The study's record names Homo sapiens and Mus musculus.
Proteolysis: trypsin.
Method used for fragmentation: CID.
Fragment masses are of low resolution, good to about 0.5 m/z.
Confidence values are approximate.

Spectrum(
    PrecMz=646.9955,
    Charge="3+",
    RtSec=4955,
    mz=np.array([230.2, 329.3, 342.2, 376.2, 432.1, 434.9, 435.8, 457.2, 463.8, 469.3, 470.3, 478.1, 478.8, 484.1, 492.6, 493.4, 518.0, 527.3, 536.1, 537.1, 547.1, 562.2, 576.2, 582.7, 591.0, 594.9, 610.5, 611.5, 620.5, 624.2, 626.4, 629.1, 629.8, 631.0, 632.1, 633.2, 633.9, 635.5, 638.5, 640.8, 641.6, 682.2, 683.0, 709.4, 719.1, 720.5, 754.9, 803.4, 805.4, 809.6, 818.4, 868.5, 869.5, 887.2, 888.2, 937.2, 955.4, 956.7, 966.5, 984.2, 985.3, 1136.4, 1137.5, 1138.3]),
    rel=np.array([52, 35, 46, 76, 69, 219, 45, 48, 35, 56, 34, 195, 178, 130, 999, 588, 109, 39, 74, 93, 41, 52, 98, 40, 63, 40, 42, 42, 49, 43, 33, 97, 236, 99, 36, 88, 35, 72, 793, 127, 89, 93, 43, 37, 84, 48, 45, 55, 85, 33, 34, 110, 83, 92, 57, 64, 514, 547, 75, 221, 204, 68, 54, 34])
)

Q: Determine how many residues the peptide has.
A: Residues: 15.

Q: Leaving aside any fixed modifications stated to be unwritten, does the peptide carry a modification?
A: Yes. Reportable: a TMT 6/10/11-plex tag on the N-terminus and carbamidomethylation on C14.

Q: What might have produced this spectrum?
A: [+229.1629]-VQPQWSPPAGTEPC[+57.0215]R [99%]

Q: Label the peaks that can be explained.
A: b1 = 329.3; y3 = 432.1; b5 2+ or y8-H2O 2+ = 434.9; b2 = 457.2; b6 2+ = 478.1; y9-NH3 2+ or y9-H2O 2+ = 484.1; y9 2+ = 492.6; b3-NH3 = 537.1; y11 2+ = 629.1; precursor-H2O 3+ = 640.8; b4 = 682.2; y6 = 719.1; b5 = 868.5; y8 = 887.2; y8 isotope = 888.2; b6 = 955.4; y9 = 984.2

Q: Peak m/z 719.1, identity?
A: m/z 719.1 is y6: the last 6 residues (GTEPCR), charge 1+.

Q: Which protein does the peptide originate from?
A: Cysteine--tRNA ligase, cytoplasmic (Cars1, Q9ER72, Mus musculus), residues 97 to 111.

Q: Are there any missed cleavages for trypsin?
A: Zero.